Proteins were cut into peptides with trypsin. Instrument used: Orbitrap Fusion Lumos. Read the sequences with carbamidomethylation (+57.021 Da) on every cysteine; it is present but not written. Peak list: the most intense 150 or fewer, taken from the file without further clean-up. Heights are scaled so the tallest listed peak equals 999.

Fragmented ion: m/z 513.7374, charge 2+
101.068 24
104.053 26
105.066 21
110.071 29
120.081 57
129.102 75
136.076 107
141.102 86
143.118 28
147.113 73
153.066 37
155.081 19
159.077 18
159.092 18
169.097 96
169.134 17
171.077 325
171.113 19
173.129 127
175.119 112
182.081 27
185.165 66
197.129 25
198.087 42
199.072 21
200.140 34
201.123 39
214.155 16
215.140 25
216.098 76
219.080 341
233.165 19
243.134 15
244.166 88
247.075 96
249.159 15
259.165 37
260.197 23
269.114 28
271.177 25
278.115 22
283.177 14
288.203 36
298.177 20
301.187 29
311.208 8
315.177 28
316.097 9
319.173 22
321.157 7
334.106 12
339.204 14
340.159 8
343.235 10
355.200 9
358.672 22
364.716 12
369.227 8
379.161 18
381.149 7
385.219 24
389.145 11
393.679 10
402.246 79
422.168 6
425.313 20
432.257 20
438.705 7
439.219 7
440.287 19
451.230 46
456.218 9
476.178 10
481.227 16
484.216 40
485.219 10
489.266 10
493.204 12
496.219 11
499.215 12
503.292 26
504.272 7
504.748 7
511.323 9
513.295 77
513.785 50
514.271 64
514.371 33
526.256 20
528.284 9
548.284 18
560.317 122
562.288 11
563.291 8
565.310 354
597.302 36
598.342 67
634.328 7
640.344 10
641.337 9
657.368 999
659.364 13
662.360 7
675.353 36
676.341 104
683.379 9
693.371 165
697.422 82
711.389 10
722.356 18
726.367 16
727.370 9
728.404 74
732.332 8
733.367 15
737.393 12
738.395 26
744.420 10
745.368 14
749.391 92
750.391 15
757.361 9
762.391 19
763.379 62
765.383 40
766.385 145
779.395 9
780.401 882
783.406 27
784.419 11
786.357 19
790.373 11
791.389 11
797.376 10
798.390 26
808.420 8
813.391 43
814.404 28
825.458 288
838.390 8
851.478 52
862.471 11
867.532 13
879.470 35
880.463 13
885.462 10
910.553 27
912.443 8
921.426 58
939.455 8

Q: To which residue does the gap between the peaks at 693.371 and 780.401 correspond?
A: For a gap of 87.030, the match is serine (S), with residue mass 87.032.

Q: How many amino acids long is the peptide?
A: Length: 8 residues.

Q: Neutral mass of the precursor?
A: 1025.460 Da, obtained as 2 × (m/z − 1.00728).

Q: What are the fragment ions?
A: {"175.119": "y1+ +R", "288.203": "y2+ +I", "402.246": "y3+ +N", "565.310": "y4+ +Y", "693.371": "y5+ +Q", "780.401": "y6+ +S", "247.075": "b2+ +DM", "334.106": "b3+ +S", "271.177": "y2-NH3+", "385.219": "y3-NH3+", "548.284": "y4-NH3+", "676.341": "y5-NH3+", "762.391": "y6-H2O+", "763.379": "y6-NH3+", "316.097": "b3-H2O+", "219.080": "a2+", "379.161": "internal SQY", "493.204": "internal SQYN", "104.053": "immonium M", "136.076": "immonium Y"}

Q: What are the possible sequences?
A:
1) DMSQYNIR: 99%

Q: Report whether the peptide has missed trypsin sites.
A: None present.

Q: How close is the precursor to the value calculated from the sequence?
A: The theoretical value, m/z 513.7373, yields a relative error of +0.2 ppm.

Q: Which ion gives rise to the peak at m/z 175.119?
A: That peak, m/z 175.119, is y1+: the last residue (R), charge 1+.

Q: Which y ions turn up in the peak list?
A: y1, y2, y3, y4, y5 and y6.